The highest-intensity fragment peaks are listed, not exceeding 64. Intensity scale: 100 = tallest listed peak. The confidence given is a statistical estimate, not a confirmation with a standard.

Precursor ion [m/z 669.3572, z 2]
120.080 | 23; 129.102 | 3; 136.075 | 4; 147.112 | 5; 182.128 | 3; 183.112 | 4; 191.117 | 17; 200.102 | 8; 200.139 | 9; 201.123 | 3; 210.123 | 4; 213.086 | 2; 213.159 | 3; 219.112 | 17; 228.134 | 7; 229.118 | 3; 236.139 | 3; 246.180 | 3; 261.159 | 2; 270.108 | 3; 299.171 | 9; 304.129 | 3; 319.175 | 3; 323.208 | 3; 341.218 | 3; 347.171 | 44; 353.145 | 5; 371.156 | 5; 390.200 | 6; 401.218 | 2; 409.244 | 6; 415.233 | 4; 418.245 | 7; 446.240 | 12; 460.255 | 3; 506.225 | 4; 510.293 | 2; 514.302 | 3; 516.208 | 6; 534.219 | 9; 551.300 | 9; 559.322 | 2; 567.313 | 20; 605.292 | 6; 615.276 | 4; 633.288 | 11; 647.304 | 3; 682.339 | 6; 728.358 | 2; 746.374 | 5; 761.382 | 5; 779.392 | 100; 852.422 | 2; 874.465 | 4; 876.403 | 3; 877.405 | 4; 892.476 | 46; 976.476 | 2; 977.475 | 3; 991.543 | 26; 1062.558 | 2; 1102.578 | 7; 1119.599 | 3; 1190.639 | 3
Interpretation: FAQVLPDGTYVK
Assignment confidence: firm
Mods: none | Theoretical neutral mass: 1336.7027 Da | Mass error: -2.1 ppm | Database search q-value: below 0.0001 | Source protein: Peroxisomal acyl-coenzyme A oxidase 2 (ACOX2, Q99424) | Protein positions: 271-282 | Residues whose order the peaks leave open: none
Labelled peaks:
120.080 | 23 "immonium F"; 129.102 | 3 "y1-H2O"; 136.075 | 4 "immonium Y"; 147.112 | 5 "y1"; 182.128 | 3 "unknown"; 183.112 | 4 "unknown"; 191.117 | 17 "a2"; 200.102 | 8 "internal AQ"; 200.139 | 9 "internal QV-CO"; 201.123 | 3 "unknown"; 210.123 | 4 "unknown"; 213.086 | 2 "internal PD"; 213.159 | 3 "internal VL"; 219.112 | 17 "b2"; 228.134 | 7 "internal QV"; 229.118 | 3 "unknown"; 236.139 | 3 "unknown"; 246.180 | 3 "y2"; 261.159 | 2 "unknown"; 270.108 | 3 "internal PDG"; 299.171 | 9 "internal AQV"; 304.129 | 3 "unknown"; 319.175 | 3 "a3"; 323.208 | 3 "unknown"; 341.218 | 3 "internal QVL"; 347.171 | 44 "b3"; 353.145 | 5 "unknown"; 371.156 | 5 "internal PDGT"; 390.200 | 6 "y7++"; 401.218 | 2 "unknown"; 409.244 | 6 "y3"; 415.233 | 4 "unknown"; 418.245 | 7 "a4"; 446.240 | 12 "b4"; 460.255 | 3 "unknown"; 506.225 | 4 "unknown"; 510.293 | 2 "y4"; 514.302 | 3 "unknown"; 516.208 | 6 "unknown"; 534.219 | 9 "internal PDGTY"; 551.300 | 9 "y10-H2O++"; 559.322 | 2 "b5"; 567.313 | 20 "y5"; 605.292 | 6 "unknown"; 615.276 | 4 "unknown"; 633.288 | 11 "internal PDGTYV"; 647.304 | 3 "unknown"; 682.339 | 6 "y6"; 728.358 | 2 "unknown"; 746.374 | 5 "unknown"; 761.382 | 5 "y7-H2O"; 779.392 | 100 "y7"; 852.422 | 2 "unknown"; 874.465 | 4 "y8-H2O"; 876.403 | 3 "unknown"; 877.405 | 4 "unknown"; 892.476 | 46 "y8"; 976.476 | 2 "unknown"; 977.475 | 3 "unknown"; 991.543 | 26 "y9"; 1062.558 | 2 "unknown"; 1102.578 | 7 "y10-NH3"; 1119.599 | 3 "y10"; 1190.639 | 3 "y11"

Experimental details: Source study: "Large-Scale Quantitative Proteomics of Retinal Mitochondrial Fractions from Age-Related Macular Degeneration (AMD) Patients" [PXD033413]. The sample was taken from Homo sapiens. Recorded for this sample: material: retinal pigment epithelium, organelle-enriched fraction; clinical group: no AMD (Minnesota Grading System stage 1). The proteins underwent trypsin digestion. The instrument used was Orbitrap Fusion Lumos.